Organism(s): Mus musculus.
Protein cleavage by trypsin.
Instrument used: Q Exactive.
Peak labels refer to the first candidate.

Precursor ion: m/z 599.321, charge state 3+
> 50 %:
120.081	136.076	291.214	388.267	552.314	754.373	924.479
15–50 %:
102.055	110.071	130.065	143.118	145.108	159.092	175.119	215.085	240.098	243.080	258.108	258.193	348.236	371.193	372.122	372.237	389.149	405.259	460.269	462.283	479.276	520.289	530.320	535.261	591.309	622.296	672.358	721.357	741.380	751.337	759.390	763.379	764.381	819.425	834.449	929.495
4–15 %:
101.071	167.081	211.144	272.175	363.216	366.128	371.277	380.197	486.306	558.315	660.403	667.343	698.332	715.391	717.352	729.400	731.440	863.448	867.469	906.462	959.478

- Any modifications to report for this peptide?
  Yes (an iTRAQ 4-plex tag on the N-terminus).

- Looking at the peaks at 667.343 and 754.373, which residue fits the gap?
  The gap is 87.030, which matches serine (S), residue mass 87.032.

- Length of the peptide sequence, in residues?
  Residues: 14.

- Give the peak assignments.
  {"136.076": "imm Y", "145.108": "tag ion", "159.092": "imm W", "175.119": "y1", "258.193": "b1", "366.128": "int(SDY)", "372.237": "b2", "530.320": "a3", "552.314": "y4", "558.315": "b3", "667.343": "y5", "672.358": "b4", "741.380": "b5-H2O", "754.373": "y6", "759.390": "b5", "906.462": "y8-H2O", "924.479": "y8", "929.495": "b7"}

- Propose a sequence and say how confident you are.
  (itraq4)-LNWNSLGISDYITR
Assignment confidence: 0.99

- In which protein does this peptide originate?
  Dynein, axonemal, heavy chain 10 (Dnah10, D3YYQ8), residues 868 to 881.

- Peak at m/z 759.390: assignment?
  m/z 759.390: b5, the first 5 residues (LNWNS), charge 1+.

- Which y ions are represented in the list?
  y1, y4, y5, y6 and y8.

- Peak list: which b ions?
  b1, b2, b3, b4, b5 and b7.